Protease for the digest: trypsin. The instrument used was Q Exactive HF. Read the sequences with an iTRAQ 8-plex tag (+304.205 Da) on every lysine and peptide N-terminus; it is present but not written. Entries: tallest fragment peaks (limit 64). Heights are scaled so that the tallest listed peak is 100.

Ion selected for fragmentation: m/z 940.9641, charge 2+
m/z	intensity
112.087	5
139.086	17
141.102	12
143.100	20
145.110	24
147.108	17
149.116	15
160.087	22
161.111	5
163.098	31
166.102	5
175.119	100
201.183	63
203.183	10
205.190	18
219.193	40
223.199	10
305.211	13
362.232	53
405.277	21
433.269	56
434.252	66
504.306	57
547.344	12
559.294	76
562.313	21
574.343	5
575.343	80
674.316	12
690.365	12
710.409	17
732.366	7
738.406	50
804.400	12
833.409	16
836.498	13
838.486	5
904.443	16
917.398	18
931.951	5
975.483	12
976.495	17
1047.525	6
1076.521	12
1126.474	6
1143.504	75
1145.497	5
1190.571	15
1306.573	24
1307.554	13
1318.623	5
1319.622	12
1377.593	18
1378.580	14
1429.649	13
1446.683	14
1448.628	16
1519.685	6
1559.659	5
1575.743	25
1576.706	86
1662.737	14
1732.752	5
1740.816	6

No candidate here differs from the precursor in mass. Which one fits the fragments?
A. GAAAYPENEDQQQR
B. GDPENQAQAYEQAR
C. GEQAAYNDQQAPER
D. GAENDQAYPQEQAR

It is A, GAAAYPENEDQQQR. b and y ions matched to peaks: 14 for A, 3 for B, 4 for C and 7 for D.

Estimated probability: 90%
Annotation: y1 175.119, y4 559.294, y5 674.316, y7 917.398, y9 1143.504, y10 1306.573, y11 1377.593, y12 1448.628, y13 1519.685, b1 362.232, b2 433.269, b3 504.306, b4 575.343, b5 738.406, y9-NH3 1126.474, b9-NH3 1190.571, a2 405.277, a4 547.344, a5 710.409, p-H2O^2 931.951, immonium R-NH3 112.087, intact tag 305.211